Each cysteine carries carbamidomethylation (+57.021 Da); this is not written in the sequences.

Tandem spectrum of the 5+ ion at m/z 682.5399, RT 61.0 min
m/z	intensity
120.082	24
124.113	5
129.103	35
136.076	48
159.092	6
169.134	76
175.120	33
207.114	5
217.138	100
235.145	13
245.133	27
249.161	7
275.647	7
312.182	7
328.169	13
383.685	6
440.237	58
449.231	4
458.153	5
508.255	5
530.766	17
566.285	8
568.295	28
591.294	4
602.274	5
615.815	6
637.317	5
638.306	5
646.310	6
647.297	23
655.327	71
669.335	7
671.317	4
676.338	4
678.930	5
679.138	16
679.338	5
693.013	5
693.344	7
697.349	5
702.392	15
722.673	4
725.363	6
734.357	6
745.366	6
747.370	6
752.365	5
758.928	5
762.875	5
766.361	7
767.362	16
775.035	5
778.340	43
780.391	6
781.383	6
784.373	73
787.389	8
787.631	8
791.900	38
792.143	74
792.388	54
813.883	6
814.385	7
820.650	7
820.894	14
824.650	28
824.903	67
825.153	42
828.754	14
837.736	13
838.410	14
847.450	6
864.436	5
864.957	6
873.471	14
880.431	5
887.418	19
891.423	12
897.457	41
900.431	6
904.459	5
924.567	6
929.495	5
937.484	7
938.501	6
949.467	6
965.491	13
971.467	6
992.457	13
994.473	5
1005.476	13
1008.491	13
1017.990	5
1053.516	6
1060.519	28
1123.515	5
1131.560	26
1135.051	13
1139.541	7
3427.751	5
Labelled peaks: y1 +R (175.120); y2 +H (312.182); y4 +GA (440.237); y5 +Q (568.295); y6 +S (655.327); y6++ (328.169); y7 +E (784.373); y8 +I (897.457); y8++ (449.231); y9 +Y (1060.519); y9++ (530.766); y10 +A (1131.560); y10++ (566.285); y11++ +V (615.815); y12++ +Y (697.349); y16++ (949.467); b2 +IM (245.133); b7 (847.450); b13++ (813.883); b14++ +F (887.418); b16++ +NK (1008.491); y6-H2O (637.317); y6-NH3 (638.306); y7-H2O (766.361); y7-H2O++ (383.685); y8-NH3 (880.431); b12-H2O++ (747.370); a2 (217.138); precursor-H2O^5 (678.930); precursor-NH3^5 (679.138); immonium F (120.082); immonium Y (136.076); precursor-NH3^5 13C (679.338); b13++ 13C (814.385)
Ranked matches:
1. IMTFRPTMEEFKDFNKYVAYIESQGAHR 0.99
Modified residues: none
Elemental formula: C154H230N40O44S2
Precursor error: +5.9 ppm
Share of listed intensity explained: 45%
Protein: Lysine-specific demethylase 4B (KDM4B, O94953)
Position in protein: 15-42
Residues whose order the peaks leave open: I1-M2, T3-T7, M8-K12, N15-K16, G25-A26

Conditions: Material from Homo sapiens was analysed. Digestion protease: trypsin. Fragmentation was done with HCD.